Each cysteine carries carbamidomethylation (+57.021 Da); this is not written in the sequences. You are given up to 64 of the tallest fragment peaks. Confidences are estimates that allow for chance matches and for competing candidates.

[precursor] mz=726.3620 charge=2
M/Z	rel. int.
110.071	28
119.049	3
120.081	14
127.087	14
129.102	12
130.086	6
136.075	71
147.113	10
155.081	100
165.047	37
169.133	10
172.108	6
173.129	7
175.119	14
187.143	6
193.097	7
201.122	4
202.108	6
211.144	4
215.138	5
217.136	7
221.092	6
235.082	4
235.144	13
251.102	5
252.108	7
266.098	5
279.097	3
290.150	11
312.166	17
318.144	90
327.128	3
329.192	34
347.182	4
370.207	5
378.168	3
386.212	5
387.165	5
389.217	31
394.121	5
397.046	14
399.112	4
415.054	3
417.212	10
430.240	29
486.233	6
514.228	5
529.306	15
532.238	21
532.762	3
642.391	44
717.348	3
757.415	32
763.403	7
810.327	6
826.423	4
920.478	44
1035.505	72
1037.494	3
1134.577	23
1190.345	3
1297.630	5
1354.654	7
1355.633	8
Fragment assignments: 127.087 is a2 | 136.075 is Imm-Y | 155.081 is b2 | 173.129 is VT-CO internal | 175.119 is y1 | 193.097 is GY-CO internal | 201.122 is VT internal | 221.092 is GY internal | 251.102 is DY-CO internal | 279.097 is DY internal | 290.150 is a3 | 312.166 is y3-NH3 | 318.144 is b3 | 329.192 is y3 | 370.207 is y7-H2O^2 | 378.168 is YVD internal | 389.217 is a4 | 394.121 is DYD internal | 417.212 is b4 | 430.240 is y4 | 514.228 is b5-H2O | 529.306 is y5 | 532.238 is b5 | 642.391 is y6 | 717.348 is parent-H2O^2 | 757.415 is y7 | 810.327 is b7 | 920.478 is y8 | 1035.505 is y9 | 1134.577 is y10 | 1297.630 is y11 | 1354.654 is y12
Candidate: PGYVDYDLVTPGR
P(correct): 99%
Share of listed intensity explained: 74%
Cleavages seen: 11 of 12
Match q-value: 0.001
Measured neutral mass: 1450.709 Da
Order not fixed by the main ion series: P11-G12

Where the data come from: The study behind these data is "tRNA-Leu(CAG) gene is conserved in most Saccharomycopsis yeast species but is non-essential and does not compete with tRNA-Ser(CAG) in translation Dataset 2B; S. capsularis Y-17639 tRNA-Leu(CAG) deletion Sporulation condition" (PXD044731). Organism of origin: Saccharomycopsis capsularis. Conditions of this sample: strain: NRRL Y-17639; genotype: tRNA-Leu(CAG) deletion; material: cells; treatment: sporulation condition; medium: YM agar; time: 24 days at 25 °C. The digesting enzyme was trypsin. Spectra were acquired on Q Exactive. Fragments with a clear isotope pattern were recalculated as singly charged ions.